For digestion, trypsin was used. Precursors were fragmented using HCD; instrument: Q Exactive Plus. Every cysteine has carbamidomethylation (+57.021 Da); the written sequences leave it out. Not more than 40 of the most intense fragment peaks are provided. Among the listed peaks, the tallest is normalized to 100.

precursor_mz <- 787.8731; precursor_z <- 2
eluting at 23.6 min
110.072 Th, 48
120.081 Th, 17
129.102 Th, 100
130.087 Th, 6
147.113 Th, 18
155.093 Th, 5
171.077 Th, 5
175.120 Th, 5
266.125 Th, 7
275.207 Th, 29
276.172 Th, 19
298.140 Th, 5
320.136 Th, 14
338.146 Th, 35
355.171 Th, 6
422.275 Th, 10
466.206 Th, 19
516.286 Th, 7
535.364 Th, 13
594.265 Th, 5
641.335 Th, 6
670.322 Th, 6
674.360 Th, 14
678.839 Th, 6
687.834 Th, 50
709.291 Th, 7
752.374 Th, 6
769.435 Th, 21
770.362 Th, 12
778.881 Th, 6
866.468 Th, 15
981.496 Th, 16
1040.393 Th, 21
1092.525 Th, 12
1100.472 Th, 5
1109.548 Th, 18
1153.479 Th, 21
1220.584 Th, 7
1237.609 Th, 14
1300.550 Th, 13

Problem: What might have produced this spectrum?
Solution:
- AEHQQDSEDLFKK	firm

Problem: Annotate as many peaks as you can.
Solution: [(110.072, "H immonium"), (120.081, "F immonium"), (129.102, "y1-H2O"), (130.087, "y1-NH3"), (147.113, "y1"), (266.125, "internal HQ"), (275.207, "y2"), (276.172, "internal FK"), (320.136, "b3-H2O"), (338.146, "b3"), (422.275, "y3"), (466.206, "b4"), (535.364, "y4"), (594.265, "b5"), (678.839, "y11-H2O^2+"), (687.834, "y11^2+"), (709.291, "b6"), (778.881, "parent-H2O^2+"), (866.468, "y7"), (981.496, "y8"), (1040.393, "b9"), (1092.525, "y9-NH3"), (1109.548, "y9"), (1153.479, "b10"), (1220.584, "y10-NH3"), (1237.609, "y10"), (1300.550, "b11")]